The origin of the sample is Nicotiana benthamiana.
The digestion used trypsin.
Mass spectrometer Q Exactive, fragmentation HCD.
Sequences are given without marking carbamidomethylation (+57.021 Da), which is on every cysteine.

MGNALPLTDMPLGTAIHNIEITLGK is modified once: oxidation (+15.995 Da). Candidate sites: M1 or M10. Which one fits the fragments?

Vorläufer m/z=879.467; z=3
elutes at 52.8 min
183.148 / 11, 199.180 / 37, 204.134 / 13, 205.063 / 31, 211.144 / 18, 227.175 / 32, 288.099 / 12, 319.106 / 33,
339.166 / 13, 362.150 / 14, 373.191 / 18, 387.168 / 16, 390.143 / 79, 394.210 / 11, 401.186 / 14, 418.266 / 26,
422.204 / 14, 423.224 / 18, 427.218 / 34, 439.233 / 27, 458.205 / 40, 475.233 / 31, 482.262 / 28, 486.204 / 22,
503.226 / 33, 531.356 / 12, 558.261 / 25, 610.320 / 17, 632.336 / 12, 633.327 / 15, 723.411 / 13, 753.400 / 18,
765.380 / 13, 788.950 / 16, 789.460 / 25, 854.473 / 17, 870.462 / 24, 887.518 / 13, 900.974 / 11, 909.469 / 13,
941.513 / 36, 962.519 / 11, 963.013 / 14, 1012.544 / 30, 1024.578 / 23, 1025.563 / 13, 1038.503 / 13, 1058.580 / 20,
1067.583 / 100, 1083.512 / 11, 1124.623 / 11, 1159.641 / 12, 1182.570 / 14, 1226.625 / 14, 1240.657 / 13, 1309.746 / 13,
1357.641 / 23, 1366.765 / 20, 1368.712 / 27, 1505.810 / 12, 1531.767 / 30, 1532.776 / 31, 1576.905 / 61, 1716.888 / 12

Modification site M1, peptide M[+15.9949]GNALPLTDMPLGTAIHNIEITLGK. When tested against b3 at 319.106, b4 at 390.143 and y20++ at 1067.583, the placement at M1 holds and the placement at M10 does not.

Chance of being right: 99%
Fragment matches:
y2 204.134
y4 418.266
y5 531.356
y8 887.518
y9 1024.578
y12 1309.746
y13 1366.765
y15 1576.905
y15++ 788.950
y16++ 854.473
y18++ 962.519
y20++ 1067.583
y22++ 1159.641
b2 205.063
b3 319.106
b4 390.143
b5 503.226
y20-H2O++ 1058.580
b5-CH4SO 439.233
b5-NH3 486.204
a4 362.150
a5 475.233
internal PLTD 427.218
internal PLTDM 558.261
y18++ isotope 963.013